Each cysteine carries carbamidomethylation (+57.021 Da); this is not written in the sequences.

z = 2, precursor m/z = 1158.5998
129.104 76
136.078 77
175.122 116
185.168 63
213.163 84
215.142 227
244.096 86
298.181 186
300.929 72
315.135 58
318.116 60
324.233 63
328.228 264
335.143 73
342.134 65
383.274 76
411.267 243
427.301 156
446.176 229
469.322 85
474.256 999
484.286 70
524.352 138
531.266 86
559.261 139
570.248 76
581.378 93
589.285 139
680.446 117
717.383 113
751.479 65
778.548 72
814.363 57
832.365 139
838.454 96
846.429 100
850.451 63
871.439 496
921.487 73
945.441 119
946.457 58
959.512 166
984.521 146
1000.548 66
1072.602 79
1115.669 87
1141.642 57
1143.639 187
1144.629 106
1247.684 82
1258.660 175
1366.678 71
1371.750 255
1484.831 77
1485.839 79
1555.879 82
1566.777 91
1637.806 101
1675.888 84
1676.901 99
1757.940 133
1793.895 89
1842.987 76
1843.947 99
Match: MADQISDAILDAILEKDPMAR [99%]
Modified residues: none; Formula: C98H166N26O34S2; Precursor error: +15.1 ppm; Protein's organism: Brochothrix thermosphacta
Peak annotations: 474.256 y4, 1371.750 y12, 446.176 b4, 1143.639 y10, 1258.660 y11, 959.512 y8, 559.261 b5, 589.285 y5, 832.365 b8, 1757.940 y16, 945.441 b9, 175.122 y1, 717.383 y6, 846.429 y7, 244.096 int DQ, 531.266 a5, 1555.879 y14, 1072.602 y9, 1485.839 y13+i, 1484.831 y13, 318.116 b3, 315.135 int ADQ, 814.363 b8-H2O
Probably mixed in: SPLLIGVAAESNMLASDAM[+15.9949]AVIK (2+, m/z 1159.13): 298.181 b3, 411.267 b4, 524.352 b5, 581.378 b6, 680.446 b7, 751.479 b8, 850.451 y8, 921.487 y9, 1566.777 y15, 1637.806 y16, 1793.895 y18

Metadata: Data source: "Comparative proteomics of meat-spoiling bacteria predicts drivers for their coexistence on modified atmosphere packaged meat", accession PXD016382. Sample conditions: material: bacterial cells; medium: meat simulation medium; time: exponential growth phase. Proteolysis was carried out with trypsin. Precursors were fragmented using HCD; instrument: Q Exactive HF-X.